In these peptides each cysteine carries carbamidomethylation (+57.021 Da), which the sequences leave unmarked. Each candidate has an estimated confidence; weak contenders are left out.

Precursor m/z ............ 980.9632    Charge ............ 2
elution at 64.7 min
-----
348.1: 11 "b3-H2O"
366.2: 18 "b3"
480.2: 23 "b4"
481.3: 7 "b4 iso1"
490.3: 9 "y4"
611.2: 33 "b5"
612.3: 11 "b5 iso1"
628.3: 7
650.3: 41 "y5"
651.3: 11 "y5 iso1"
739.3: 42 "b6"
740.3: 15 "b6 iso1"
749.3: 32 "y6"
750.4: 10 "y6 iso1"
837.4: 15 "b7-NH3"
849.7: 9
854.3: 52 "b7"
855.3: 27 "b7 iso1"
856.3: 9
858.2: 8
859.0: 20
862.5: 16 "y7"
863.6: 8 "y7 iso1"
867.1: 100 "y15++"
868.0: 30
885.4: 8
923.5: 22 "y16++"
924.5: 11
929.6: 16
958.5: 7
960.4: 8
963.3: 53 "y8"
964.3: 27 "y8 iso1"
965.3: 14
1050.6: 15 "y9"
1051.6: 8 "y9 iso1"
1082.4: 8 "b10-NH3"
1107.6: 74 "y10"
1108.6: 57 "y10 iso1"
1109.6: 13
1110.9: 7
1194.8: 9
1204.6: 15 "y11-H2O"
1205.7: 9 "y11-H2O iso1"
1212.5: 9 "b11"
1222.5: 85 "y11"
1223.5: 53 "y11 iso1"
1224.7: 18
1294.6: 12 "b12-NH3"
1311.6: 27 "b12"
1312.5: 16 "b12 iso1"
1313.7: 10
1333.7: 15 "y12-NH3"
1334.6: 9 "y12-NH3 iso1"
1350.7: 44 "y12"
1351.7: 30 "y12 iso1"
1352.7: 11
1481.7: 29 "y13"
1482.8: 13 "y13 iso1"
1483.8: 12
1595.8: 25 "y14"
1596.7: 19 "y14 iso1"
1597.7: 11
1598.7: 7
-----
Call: DLHNMQN(+0.98)GSTLVCTLTR
Confidence: 99%
Other contenders: none
Molecular formula: C79H133N25O29S2 | Monoisotopic mass: 1959.9142 Da | Error: -1.2 ppm | Protein: Methylcytosine dioxygenase TET2 (TET2, Q6N021) | Location: 1384-1400 | Precursor neutral mass: 1959.912 Da | Order not fixed by the main ion series: T14-R17

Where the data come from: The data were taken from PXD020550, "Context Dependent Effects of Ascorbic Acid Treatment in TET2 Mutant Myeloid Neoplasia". Sample organism: Homo sapiens. The enzyme used for digestion was trypsin. Spectra were recorded on LTQ Orbitrap Elite using CID fragmentation. The fragment scans are low resolution (about ±0.5 m/z).